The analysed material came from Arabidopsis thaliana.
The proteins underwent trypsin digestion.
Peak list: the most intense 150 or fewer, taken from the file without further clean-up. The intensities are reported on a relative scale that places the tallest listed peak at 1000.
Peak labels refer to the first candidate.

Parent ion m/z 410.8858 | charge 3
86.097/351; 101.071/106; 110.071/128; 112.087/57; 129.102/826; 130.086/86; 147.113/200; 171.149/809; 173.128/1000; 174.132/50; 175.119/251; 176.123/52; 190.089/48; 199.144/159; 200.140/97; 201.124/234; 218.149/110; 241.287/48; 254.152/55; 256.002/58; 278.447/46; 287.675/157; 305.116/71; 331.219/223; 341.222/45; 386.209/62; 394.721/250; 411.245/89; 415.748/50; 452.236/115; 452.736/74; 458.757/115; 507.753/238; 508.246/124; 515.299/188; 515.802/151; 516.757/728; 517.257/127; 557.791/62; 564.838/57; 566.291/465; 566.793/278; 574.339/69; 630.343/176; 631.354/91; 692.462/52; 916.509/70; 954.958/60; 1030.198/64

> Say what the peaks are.
y1 = 175.119; y2 = 331.219; y4 = 574.339; y4 2+ = 287.675; y6 2+ = 394.721; y7 2+ = 452.236; y8 2+ = 516.757; y9 2+ = 566.291; b2 = 199.144; y6-NH3 2+ = 386.209; y8-H2O 2+ = 507.753; y8-NH3 2+ = 508.246; a2 = 171.149; immonium R-NH3 = 112.087; y1 isotope = 176.123; y7 2+ isotope = 452.736; y8 2+ isotope = 517.257; y9 2+ isotope = 566.793

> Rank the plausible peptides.
VVEDVDKDRR (confident, 99%)

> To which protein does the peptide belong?
Cullin-1 (CUL1, Q94AH6), residues 661 to 670; number of other genes with the same peptide: 7.

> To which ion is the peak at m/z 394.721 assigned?
It is y6 2+ at m/z 394.721: the last 6 residues (VDKDRR), charge 2+.